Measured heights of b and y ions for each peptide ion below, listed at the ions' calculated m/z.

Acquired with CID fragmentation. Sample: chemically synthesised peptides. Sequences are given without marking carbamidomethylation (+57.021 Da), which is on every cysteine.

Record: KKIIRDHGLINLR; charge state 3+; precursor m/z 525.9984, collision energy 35
• [175.119,3] <y1>
• [242.186,1] <b4++>
• [257.197,1] <b2>
• [258.169,1] <y4++>
• [288.203,2] <y2>
• [320.237,1] <b5++>
• [343.221,1] <y6++>
• [370.281,1] <b3>
• [377.750,3] <b6++>
• [402.246,2] <y3>
• [411.751,8] <y7++>
• [446.280,6] <b7++>
• [469.264,3] <y8++>
• [474.791,3] <b8++>
• [483.365,18] <b4>
• [515.330,23] <y4>
• [531.333,1] <b9++>
• [547.315,2] <y9++>
• [587.875,3] <b10++>
• [603.857,10] <y10++>
• [628.414,3] <y5>
• [639.466,2] <b5>
• [660.399,65] <y11++>
• [685.436,5] <y6>
• [701.438,4] <b12++>
• [724.446,100] <y12++>
• [754.493,3] <b6>
• [822.494,5] <y7>
• [937.521,1] <y8>
• [948.574,1] <b8>

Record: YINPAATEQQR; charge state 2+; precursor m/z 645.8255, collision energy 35
• [277.155,16] <b2>
• [303.178,2] <y2>
• [331.167,1] <y5++>
• [366.685,1] <y6++>
• [391.198,36] <b3>
• [402.204,1] <y7++>
• [431.236,5] <y3>
• [450.730,8] <y8++>
• [488.250,1] <b4>
• [507.752,60] <y9++>
• [559.287,6] <b5>
• [560.279,10] <y4>
• [564.294,2] <y10++>
• [630.325,12] <b6>
• [661.326,23] <y5>
• [731.372,3] <b7>
• [732.363,16] <y6>
• [803.401,5] <y7>
• [860.415,2] <b8>
• [900.453,100] <y8>
• [988.473,2] <b9>
• [1014.496,49] <y9>
• [1116.532,2] <b10>
• [1127.580,1] <y10>

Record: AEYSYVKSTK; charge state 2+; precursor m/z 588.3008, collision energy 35
• [201.087,8] <b2>
• [248.160,2] <y2>
• [335.193,12] <y3>
• [363.213,2] <y6++>
• [364.150,5] <b3>
• [406.729,3] <y7++>
• [421.208,1] <b7++>
• [451.182,4] <b4>
• [463.287,11] <y4>
• [488.261,100] <y8++>
• [515.248,2] <b9++>
• [552.782,10] <y9++>
• [562.356,16] <y5>
• [614.246,2] <b5>
• [713.314,4] <b6>
• [725.419,20] <y6>
• [812.451,33] <y7>
• [841.409,1] <b7>
• [928.441,2] <b8>
• [975.515,31] <y8>
• [1029.489,5] <b9>
• [1104.557,1] <y9>

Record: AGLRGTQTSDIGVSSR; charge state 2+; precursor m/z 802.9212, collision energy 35
• [262.151,1] <y2>
• [349.183,2] <y3>
• [393.217,1] <b8++>
• [398.251,4] <b4>
• [410.712,1] <y8++>
• [448.251,1] <y4>
• [455.272,1] <b5>
• [461.235,1] <y9++>
• [494.246,1] <b10++>
• [505.273,5] <y5>
• [525.265,1] <y10++>
• [550.788,1] <b11++>
• [556.320,1] <b6>
• [575.789,1] <y11++>
• [579.299,1] <b12++>
• [604.299,1] <y12++>
• [618.357,91] <y6>
• [672.349,1] <b14++>
• [682.350,1] <y13++>
• [684.379,2] <b7>
• [733.384,4] <y7>
• [767.403,6] <y15++>
• [785.426,22] <b8>
• [820.416,4] <y8>
• [872.458,2] <b9>
• [921.464,5] <y9>
• [987.485,100] <b10>
• [1049.522,3] <y10>
• [1100.569,6] <b11>
• [1150.570,3] <y11>
• [1157.591,4] <b12>
• [1207.591,15] <y12>
• [1256.659,7] <b13>
• [1343.691,1] <b14>
• [1363.692,1] <y13>
• [1430.723,3] <b15>
• [1476.776,1] <y14>

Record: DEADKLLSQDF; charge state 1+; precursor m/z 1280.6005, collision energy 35
• [409.172,1] <y3>
• [431.141,6] <b4>
• [496.204,2] <y4>
• [559.236,11] <b5>
• [609.288,2] <y5>
• [672.320,38] <b6>
• [722.372,8] <y6>
• [785.404,64] <b7>
• [850.467,27] <y7>
• [872.436,22] <b8>
• [965.494,18] <y8>
• [1000.495,39] <b9>
• [1036.531,23] <y9>
• [1115.521,100] <b10>
• [1165.573,35] <y10>

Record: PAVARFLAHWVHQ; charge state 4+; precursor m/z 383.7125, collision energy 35
• [147.076,14] <y1>
• [169.097,6] <b2>
• [192.106,1] <y3++>
• [248.156,2] <b5++>
• [268.166,3] <b3>
• [284.135,6] <y2>
• [285.145,13] <y4++>
• [297.493,1] <y7+++>
• [321.856,35] <b9+++>
• [339.203,1] <b4>
• [346.515,1] <y8+++>
• [353.675,3] <y5++>
• [378.232,1] <b7++>
• [383.882,1] <b10+++>
• [389.193,1] <y6++>
• [398.549,3] <y9+++>
• [413.750,13] <b8++>
• [416.905,2] <b11+++>
• [422.228,4] <y10+++>
• [445.735,1] <y7++>
• [455.251,62] <y11+++>
• [462.591,91] <b12+++>
• [478.930,100] <y12+++>
• [482.280,22] <b9++>
• [495.304,1] <b5>
• [519.269,2] <y8++>
• [569.283,18] <y4>
• [575.319,28] <b10++>
• [597.320,1] <y9++>
• [624.854,22] <b11++>
• [632.839,3] <y10++>
• [642.372,1] <b6>
• [682.373,1] <y11++>
• [693.383,1] <b12++>
• [706.342,1] <y5>
• [755.456,2] <b7>
• [777.379,1] <y6>
• [826.493,6] <b8>
• [963.552,1] <b9>

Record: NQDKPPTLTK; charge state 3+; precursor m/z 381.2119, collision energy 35
• [147.113,1] <y1>
• [181.126,1] <y3++>
• [231.650,1] <y4++>
• [243.109,19] <b2>
• [248.160,1] <y2>
• [280.176,2] <y5++>
• [292.145,2] <b5++>
• [328.703,10] <y6++>
• [340.672,3] <b6++>
• [358.136,41] <b3>
• [361.245,7] <y3>
• [391.196,1] <b7++>
• [392.750,10] <y7++>
• [447.738,1] <b8++>
• [450.263,100] <y8++>
• [462.292,4] <y4>
• [486.231,2] <b4>
• [498.261,2] <b9++>
• [514.293,7] <y9++>
• [559.345,6] <y5>
• [583.283,1] <b5>
• [656.398,11] <y6>
• [781.384,1] <b7>
• [784.493,1] <y7>
• [894.468,1] <b8>

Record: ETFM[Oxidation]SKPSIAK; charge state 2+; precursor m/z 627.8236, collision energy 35
• [218.150,15] <y2>
• [231.098,3] <b2>
• [258.163,1] <y5++>
• [322.211,1] <y6++>
• [331.234,4] <y3>
• [365.727,1] <y7++>
• [378.166,5] <b3>
• [418.266,4] <y4>
• [419.194,1] <b7++>
• [439.244,23] <y8++>
• [462.710,2] <b8++>
• [512.778,75] <y9++>
• [515.319,100] <y5>
• [519.252,1] <b9++>
• [525.201,6] <b4>
• [554.771,7] <b10++>
• [563.302,59] <y10++>
• [612.233,4] <b5>
• [643.414,18] <y6>
• [730.446,62] <y7>
• [740.328,5] <b6>
• [837.381,1] <b7>
• [877.481,21] <y8>
• [924.413,1] <b8>
• [1024.550,10] <y9>
• [1037.497,10] <b9>
• [1108.534,16] <b10>
• [1125.597,1] <y10>

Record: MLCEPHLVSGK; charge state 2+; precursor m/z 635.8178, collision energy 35
• [204.134,2] <y2>
• [245.132,12] <b2>
• [252.163,1] <y5++>
• [291.166,27] <y3>
• [369.219,3] <y7++>
• [390.235,18] <y4>
• [405.162,21] <b3>
• [441.204,1] <b7++>
• [490.738,1] <b8++>
• [503.319,9] <y5>
• [513.755,83] <y9++>
• [534.205,21] <b4>
• [534.254,21] <b9++>
• [562.765,2] <b10++>
• [570.298,23] <y10++>
• [640.378,2] <y6>
• [737.430,100] <y7>
• [768.317,6] <b6>
• [866.473,36] <y8>
• [881.401,16] <b7>
• [980.469,35] <b8>
• [1026.504,71] <y9>
• [1067.501,7] <b9>
• [1124.523,4] <b10>
• [1139.588,4] <y10>

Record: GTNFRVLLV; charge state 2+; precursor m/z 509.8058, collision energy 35
• [159.076,1] <b2>
• [231.170,23] <y2>
• [273.119,1] <b3>
• [300.216,1] <y5++>
• [338.182,4] <b6++>
• [344.254,3] <y3>
• [420.188,3] <b4>
• [430.771,8] <y7++>
• [443.323,6] <y4>
• [451.266,100] <b8++>
• [481.295,15] <y8++>
• [576.289,4] <b5>
• [599.424,3] <y5>
• [675.357,6] <b6>
• [746.492,3] <y6>
• [788.441,39] <b7>
• [860.535,3] <y7>
• [901.525,23] <b8>

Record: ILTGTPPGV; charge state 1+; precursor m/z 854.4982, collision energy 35
• [272.160,6] <y3>
• [328.223,1] <b3>
• [369.213,100] <y4>
• [385.245,1] <b4>
• [470.261,2] <y5>
• [486.292,1] <b5>
• [527.282,1] <y6>
• [583.345,3] <b6>
• [628.330,7] <y7>
• [680.398,1] <b7>
• [737.419,4] <b8>
• [741.414,1] <y8>

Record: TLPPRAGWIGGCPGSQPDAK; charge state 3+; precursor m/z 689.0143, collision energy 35
• [215.139,3] <b2>
• [218.150,1] <y2>
• [283.176,1] <b5++>
• [312.192,1] <b3>
• [323.164,1] <y6++>
• [333.177,1] <y3>
• [347.206,1] <b7++>
• [400.201,5] <y8++>
• [409.245,2] <b4>
• [430.230,4] <y4>
• [440.245,1] <b8++>
• [480.216,2] <y9++>
• [496.787,2] <b9++>
• [525.298,2] <b10++>
• [537.238,3] <y11++>
• [553.809,1] <b11++>
• [558.288,3] <y5>
• [565.346,2] <b5>
• [593.780,2] <y12++>
• [633.824,13] <b12++>
• [636.383,2] <b6>
• [645.320,5] <y6>
• [702.342,1] <y7>
• [710.861,4] <b14++>
• [715.330,1] <y14++>
• [750.849,1] <y15++>
• [754.377,3] <b15++>
• [799.394,14] <y8>
• [818.407,9] <b16++>
• [828.899,1] <y16++>
• [866.933,1] <b17++>
• [879.484,1] <b8>
• [924.446,7] <b18++>
• [925.952,100] <y18++>
• [959.965,4] <b19++>
• [992.568,1] <b9>
• [1016.447,1] <y10>
• [1049.589,1] <b10>
• [1073.468,2] <y11>
• [1106.611,1] <b11>
• [1266.641,1] <b12>
• [1507.747,1] <b15>

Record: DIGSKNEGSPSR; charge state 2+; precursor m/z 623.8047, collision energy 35
• [175.119,1] <y1>
• [229.118,3] <b2>
• [262.151,1] <y2>
• [286.140,2] <b3>
• [308.158,1] <b6++>
• [316.654,1] <y6++>
• [359.204,10] <y3>
• [373.172,3] <b4>
• [401.190,1] <b8++>
• [437.723,6] <y8++>
• [444.707,1] <b9++>
• [446.236,4] <y4>
• [481.239,8] <y9++>
• [493.233,1] <b10++>
• [501.267,8] <b5>
• [503.257,21] <y5>
• [509.749,50] <y10++>
• [566.291,100] <y11++>
• [615.310,41] <b6>
• [632.300,9] <y6>
• [744.352,7] <b7>
• [746.343,36] <y7>
• [801.374,1] <b8>
• [874.438,8] <y8>
• [888.406,3] <b9>
• [961.470,3] <y9>
• [985.458,1] <b10>
• [1018.491,12] <y10>
• [1072.491,1] <b11>

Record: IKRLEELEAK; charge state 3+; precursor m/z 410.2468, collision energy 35
• [121.597,1] <b2++>
• [147.113,5] <y1>
• [174.100,1] <y3++>
• [199.647,1] <b3++>
• [218.150,42] <y2>
• [230.642,1] <y4++>
• [242.186,2] <b2>
• [256.189,1] <b4++>
• [295.163,1] <y5++>
• [347.193,2] <y3>
• [398.287,2] <b3>
• [416.227,1] <y7++>
• [460.277,6] <y4>
• [506.295,100] <b8++>
• [511.371,1] <b4>
• [558.325,89] <y9++>
• [589.319,5] <y5>
• [640.414,3] <b5>
• [718.362,1] <y6>
• [769.457,4] <b6>
• [831.446,1] <y7>
• [882.541,1] <b7>
• [987.547,1] <y8>
• [1011.583,1] <b8>